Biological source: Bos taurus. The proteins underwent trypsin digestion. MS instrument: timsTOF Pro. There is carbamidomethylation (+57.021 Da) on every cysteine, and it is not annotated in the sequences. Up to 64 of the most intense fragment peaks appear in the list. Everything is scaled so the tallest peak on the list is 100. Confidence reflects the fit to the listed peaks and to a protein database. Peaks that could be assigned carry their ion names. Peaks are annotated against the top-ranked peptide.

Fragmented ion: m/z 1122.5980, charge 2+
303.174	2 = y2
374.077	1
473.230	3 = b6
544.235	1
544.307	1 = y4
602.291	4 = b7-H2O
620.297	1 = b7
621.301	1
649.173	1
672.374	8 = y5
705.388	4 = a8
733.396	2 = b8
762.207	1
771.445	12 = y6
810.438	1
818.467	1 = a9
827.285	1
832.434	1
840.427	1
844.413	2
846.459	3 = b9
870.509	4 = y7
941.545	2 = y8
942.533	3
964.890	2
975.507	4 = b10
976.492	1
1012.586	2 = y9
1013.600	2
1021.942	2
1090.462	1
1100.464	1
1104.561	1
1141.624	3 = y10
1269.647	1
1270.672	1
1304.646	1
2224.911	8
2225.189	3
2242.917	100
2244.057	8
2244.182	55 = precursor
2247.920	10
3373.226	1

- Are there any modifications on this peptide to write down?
  Nope.

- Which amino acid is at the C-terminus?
  That is arginine (R).

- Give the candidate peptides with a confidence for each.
  GAGSSIFILEQEAAVVQQIQR
Probability correct: 99%